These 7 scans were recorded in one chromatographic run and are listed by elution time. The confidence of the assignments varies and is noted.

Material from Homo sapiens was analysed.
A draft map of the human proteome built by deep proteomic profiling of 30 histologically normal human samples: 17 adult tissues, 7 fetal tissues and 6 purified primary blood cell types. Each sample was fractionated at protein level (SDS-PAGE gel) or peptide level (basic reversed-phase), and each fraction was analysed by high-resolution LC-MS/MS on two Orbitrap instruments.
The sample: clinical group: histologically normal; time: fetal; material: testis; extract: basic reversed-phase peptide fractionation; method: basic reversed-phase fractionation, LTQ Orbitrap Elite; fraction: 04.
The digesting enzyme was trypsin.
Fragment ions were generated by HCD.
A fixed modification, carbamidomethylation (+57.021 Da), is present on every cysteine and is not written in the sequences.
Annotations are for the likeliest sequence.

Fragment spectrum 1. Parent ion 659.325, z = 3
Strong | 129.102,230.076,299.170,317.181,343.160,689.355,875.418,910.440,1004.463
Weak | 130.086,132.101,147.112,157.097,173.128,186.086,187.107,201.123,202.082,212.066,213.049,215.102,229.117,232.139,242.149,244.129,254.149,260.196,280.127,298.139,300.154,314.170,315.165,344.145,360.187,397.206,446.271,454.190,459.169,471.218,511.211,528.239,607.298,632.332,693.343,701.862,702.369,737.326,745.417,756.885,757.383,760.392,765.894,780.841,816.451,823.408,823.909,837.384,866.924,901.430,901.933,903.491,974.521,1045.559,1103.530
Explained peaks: a1 = 129.10; y1-17 = 130.09; y1 = 147.11; b1 = 157.10; b2 = 244.13; y2 = 260.20; int(DKA) = 315.17; b10-18(2+) = 528.24; y17(3+) = 607.30; y13(2+) = 701.86; y13(2+) M+1 = 702.37; y6 = 745.42; y14-18(2+) = 756.89; y14-17(2+) = 757.38; y14(2+) = 765.89; y7 = 816.45; y15(2+) = 823.41; y15(2+) M+1 = 823.91; y16(2+) = 866.92; y17-18(2+) = 901.43; y17-17(2+) = 901.93; y8 = 903.49; y17(2+) = 910.44; y9 = 974.52; y10 = 1045.56
Possible sequences:
1) [+43.0058]-LSSDQNDKAASAAREELK	99%
Elemental formula: C79H134N26O33 | Source protein: Lamin-B2 (LMNB2, Q03252) | Residues: 291-308

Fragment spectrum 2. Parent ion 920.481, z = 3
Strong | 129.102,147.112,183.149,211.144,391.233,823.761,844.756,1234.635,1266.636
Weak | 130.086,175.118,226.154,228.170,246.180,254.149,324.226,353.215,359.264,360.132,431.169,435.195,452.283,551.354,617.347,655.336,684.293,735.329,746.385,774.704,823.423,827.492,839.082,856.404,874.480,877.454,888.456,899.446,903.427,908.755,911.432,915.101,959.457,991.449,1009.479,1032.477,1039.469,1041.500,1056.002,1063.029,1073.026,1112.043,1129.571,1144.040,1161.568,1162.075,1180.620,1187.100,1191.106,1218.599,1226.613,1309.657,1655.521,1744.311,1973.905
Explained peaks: y1-18 = 129.10; y1-17 = 130.09; y1 = 147.11; b2-17 = 211.14; b2 = 228.17; y2 = 246.18; int(PLL) = 324.23; y3 = 359.26; int(PLLQ) = 452.28; int(PLLQV) = 551.35; y5 = 617.35; y6 = 746.39; y21(3+) = 844.76; y7 = 874.48; b15-17(2+) = 899.45; y16-64(2+) = 959.46; y16(2+) = 991.45; y17-17(2+) = 1032.48; b18-18(2+) = 1063.03; y19-64(2+) = 1129.57; y19(2+) = 1161.57; y19(2+) M+1 = 1162.08; y21-64(2+) = 1234.64; y21(2+) = 1266.64
Possible sequences:
1) VKPLLQVSRQEEEM[+15.9949]MAKEEELVK	55%
2) VKPLLQVSRQEEEMM[+15.9949]AKEEELVK	35%
Source protein: Myosin-9 (MYH9, P35579) | Residues: 834-856

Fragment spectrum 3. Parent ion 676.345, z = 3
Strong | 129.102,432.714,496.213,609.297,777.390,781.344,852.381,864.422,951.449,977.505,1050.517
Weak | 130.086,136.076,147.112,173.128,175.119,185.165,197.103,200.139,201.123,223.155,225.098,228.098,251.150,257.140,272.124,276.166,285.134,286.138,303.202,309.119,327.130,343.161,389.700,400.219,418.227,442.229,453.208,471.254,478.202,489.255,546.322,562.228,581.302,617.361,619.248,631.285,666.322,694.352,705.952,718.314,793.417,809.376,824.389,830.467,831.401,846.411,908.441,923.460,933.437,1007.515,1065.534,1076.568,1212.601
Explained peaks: y1-18 = 129.10; y1-17 = 130.09; y1 = 147.11; int(LS-28) = 173.13; int(SH-28) = 197.10; int(AK) = 200.14; int(LS) = 201.12; int(HI-28) = 223.16; int(SH) = 225.10; int(HI) = 251.15; b2 = 272.12; int(IGD) = 286.14; y3 = 303.20; int(GDAV) = 343.16; y4-18 = 400.22; y4 = 418.23; y8(2+) = 432.71; b4-18 = 478.20; y9(2+) = 489.26; b4 = 496.21; y5 = 546.32; a5 = 581.30; b5 = 609.30; y6 = 617.36; b6 = 666.32; y7 = 777.39; b7 = 781.34; a8 = 824.39; y8-18 = 846.41; b8 = 852.38; y8 = 864.42; a9 = 923.46; b9-18 = 933.44; b9 = 951.45; y9 = 977.51; b10 = 1050.52; y10 = 1076.57
Possible sequences:
1) [+43.0058]-DLSHIGDAVVISCAKDGVK	99%
Elemental formula: C85H143N25O30S | Source protein: Proliferating cell nuclear antigen (PCNA, P12004) | Residues: 150-168

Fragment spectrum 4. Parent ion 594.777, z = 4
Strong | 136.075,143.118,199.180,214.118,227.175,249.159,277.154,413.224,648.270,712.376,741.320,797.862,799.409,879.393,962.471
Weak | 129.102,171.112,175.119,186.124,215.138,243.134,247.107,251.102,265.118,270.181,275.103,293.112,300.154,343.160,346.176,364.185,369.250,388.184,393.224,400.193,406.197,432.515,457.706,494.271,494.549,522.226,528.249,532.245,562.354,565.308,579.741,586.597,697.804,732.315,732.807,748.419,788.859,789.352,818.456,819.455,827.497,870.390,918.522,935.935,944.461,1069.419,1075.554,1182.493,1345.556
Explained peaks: immonium Y = 136.08; y1 = 175.12; a2 = 186.12; b2 = 214.12; int(LE-28) = 215.14; int(LE) = 243.13; int(YL-28) = 249.16; int(EY-28) = 265.12; int(EY-18) = 275.10; int(YL) = 277.15; int(EY) = 293.11; b3 = 343.16; int(YLS-18) = 346.18; int(YLS) = 364.19; int(LEY-18) = 388.18; y6(2+) = 400.19; int(LEY) = 406.20; y3 = 413.22; y10(3+) = 432.52; y7(2+) = 457.71; y12(3+) = 494.55; y8(2+) = 522.23; y4 = 528.25; y13(3+) = 532.25; y9(2+) = 579.74; y14(3+) = 586.60; y10(2+) = 648.27; y11(2+) = 697.80; y12-18(2+) = 732.32; y12-17(2+) = 732.81; y12(2+) = 741.32; y13-18(2+) = 788.86; b13(2+) = 789.35; y13(2+) = 797.86; y14-18(2+) = 870.39; y14(2+) = 879.39; y15(2+) = 935.94
Possible sequences:
1) [+43.0058]-GLEYLYLSVHDEDRDDHTR	99%
Elemental formula: C101H150N30O37 | Source protein: Cytoplasmic dynein 1 light intermediate chain 2 (DYNC1LI2, O43237) | Residues: 85-103

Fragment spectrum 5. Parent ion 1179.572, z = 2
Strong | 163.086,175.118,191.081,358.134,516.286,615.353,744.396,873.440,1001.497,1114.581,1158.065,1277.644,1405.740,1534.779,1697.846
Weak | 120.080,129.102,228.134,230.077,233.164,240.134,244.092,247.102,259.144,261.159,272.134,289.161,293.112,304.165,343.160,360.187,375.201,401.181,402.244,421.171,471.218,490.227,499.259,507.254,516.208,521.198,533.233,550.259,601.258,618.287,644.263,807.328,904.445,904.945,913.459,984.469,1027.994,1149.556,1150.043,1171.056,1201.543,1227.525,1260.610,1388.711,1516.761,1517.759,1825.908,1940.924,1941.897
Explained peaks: immonium F = 120.08; a1 = 163.09; y1 = 175.12; b1 = 191.08; int(IN) = 228.13; int(ND) = 230.08; int(DQ) = 244.09; y2-17 = 272.13; y2 = 289.16; int(YE) = 293.11; b2 = 304.17; int(IND) = 343.16; int(NDQ) = 358.13; b3-17 = 401.18; y3 = 402.24; int(QYE) = 421.17; int(INDQ) = 471.22; y4-17 = 499.26; b4-17 = 516.21; y4 = 516.29; int(NDQY) = 521.20; b4 = 533.23; y5 = 615.35; b5-17 = 644.26; y6 = 744.40; b6-17 = 807.33; y7 = 873.44; y14-18(2+) = 904.45; y14-17(2+) = 904.95; y14(2+) = 913.46; y8-17 = 984.47; y8 = 1001.50; y16(2+) = 1027.99; y9 = 1114.58; p-17(2+) = 1171.06; b9-17 = 1227.53; y10-17 = 1260.61; y10 = 1277.64; y11-17 = 1388.71; y11 = 1405.74; y12-18 = 1516.76; y12-17 = 1517.76; y12 = 1534.78; y13 = 1697.85; y14 = 1825.91; y15 = 1940.92
Possible sequences:
1) [+43.0058]-FINDQYEKYLQEEVNINR	99%
Elemental formula: C104H156N28O35 | Source protein: Septin-9 (SEPTIN9, Q9UHD8) | Residues: 382-399

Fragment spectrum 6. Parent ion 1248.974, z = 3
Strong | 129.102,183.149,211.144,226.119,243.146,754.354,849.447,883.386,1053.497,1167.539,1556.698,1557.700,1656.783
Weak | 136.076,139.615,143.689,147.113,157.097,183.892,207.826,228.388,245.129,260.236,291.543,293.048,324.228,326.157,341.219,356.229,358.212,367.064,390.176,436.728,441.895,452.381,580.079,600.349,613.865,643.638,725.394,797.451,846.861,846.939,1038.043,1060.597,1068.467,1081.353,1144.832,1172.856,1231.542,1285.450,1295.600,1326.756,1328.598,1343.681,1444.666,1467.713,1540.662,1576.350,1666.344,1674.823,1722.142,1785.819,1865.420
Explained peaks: a1 = 129.10; immonium Y = 136.08; y1 = 147.11; b1 = 157.10; a2 = 243.15; int(PLI) = 324.23; int(IVQ) = 341.22; int(PFL) = 358.21; int(NFQ) = 390.18; y7 = 754.35; y8 = 883.39; y10 = 1053.50; y11 = 1167.54; y12 = 1295.60; y14 = 1556.70; y14 M+1 = 1557.70
Possible sequences:
1) [+43.0058]-LNKPFLFDTKPLIVQYEVNFQNGIECGGAYVK	75%
2) LNKPFLFDTK[+43.0058]PLIVQYEVNFQNGIECGGAYVK	10%
Source protein: Calnexin (CANX, P27824) | Residues: 135-166

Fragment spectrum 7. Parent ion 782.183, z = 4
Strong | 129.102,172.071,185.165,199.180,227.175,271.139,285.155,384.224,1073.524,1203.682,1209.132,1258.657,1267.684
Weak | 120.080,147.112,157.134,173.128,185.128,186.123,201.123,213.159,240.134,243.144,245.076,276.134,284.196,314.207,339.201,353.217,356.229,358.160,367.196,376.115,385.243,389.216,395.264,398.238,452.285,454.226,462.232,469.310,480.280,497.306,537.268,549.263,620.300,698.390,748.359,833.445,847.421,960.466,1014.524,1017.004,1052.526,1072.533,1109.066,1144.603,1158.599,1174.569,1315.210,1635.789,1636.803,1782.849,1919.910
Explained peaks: immonium F = 120.08; y1-18 = 129.10; y1 = 147.11; int(LA-28) = 157.13; int(GN) = 172.07; int(VT-28) = 173.13; int(LA) = 185.13; int(VL-28) = 185.17; int(GK) = 186.12; a2 = 199.18; int(VT) = 201.12; int(VL) = 213.16; b2 = 227.18; int(GNV) = 271.14; b3 = 284.20; int(LGN) = 285.16; int(LVT) = 314.21; int(LGNV) = 384.22; int(TVLA) = 385.24; b4 = 398.24; int(PEVQ) = 454.23; y3 = 462.23; a5 = 469.31; b5-17 = 480.28; b5 = 497.31; y9(2+) = 537.27; y4 = 549.26; y5 = 620.30; y6 = 748.36; y7 = 847.42; y16(2+) = 960.47; y17(2+) = 1017.00; y18(2+) = 1052.53; y9 = 1073.52; y19(2+) = 1109.07; y20(2+) = 1158.60; y10 = 1174.57; y21(2+) = 1209.13; y22(2+) = 1258.66; y23(2+) = 1315.21; y14 = 1635.79; y14 M+1 = 1636.80; y15 = 1782.85; y16 = 1919.91
Possible sequences:
1) LLGNVLVTVLAIHFGKEFTPEVQASWQ[+0.9840]K	99%
Elemental formula: C147H229N35O40